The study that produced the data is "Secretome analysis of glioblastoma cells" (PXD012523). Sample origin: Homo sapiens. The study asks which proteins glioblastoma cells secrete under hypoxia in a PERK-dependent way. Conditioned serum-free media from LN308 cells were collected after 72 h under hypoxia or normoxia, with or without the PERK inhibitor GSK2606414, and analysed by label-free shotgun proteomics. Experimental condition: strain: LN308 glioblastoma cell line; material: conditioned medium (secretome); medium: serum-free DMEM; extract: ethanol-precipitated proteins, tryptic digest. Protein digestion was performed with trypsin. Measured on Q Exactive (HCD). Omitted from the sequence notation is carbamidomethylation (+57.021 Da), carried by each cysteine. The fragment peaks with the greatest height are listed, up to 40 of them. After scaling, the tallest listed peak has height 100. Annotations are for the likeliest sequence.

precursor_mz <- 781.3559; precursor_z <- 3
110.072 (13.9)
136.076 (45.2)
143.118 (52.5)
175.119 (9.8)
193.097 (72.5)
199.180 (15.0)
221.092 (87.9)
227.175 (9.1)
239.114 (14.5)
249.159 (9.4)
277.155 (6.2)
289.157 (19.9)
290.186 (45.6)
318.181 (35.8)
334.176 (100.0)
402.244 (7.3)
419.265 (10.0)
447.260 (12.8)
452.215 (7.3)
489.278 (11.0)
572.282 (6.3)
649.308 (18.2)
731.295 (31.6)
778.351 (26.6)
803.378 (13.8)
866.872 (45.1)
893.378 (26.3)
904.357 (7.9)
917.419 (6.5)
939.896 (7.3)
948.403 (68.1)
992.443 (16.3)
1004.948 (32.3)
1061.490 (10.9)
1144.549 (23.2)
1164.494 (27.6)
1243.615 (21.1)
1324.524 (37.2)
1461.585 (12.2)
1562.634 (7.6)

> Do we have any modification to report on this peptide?
No, there is none to report.

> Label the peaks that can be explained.
y1: 175.119
y3: 402.244
y4: 489.278
y5: 649.308
y6: 778.351
y7: 893.378
y8: 992.443
y10: 1164.494
y11: 1324.524
y12: 1461.585
y12^2+: 731.295
y13: 1562.634
y15^2+: 866.872
y16^2+: 948.403
y17^2+: 1004.948
y18^2+: 1061.490
b2: 221.092
b3: 334.176
b4: 447.260
y16-NH3^2+: 939.896
a2: 193.097
a4: 419.265
internal LL-CO: 199.180
internal LL: 227.175
internal TH: 239.114
internal YL-CO: 249.159
internal YL: 277.155
Imm-H: 110.072
Imm-Y: 136.076

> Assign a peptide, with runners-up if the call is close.
1) GYLLYGITHCGDVDECSINR (99%)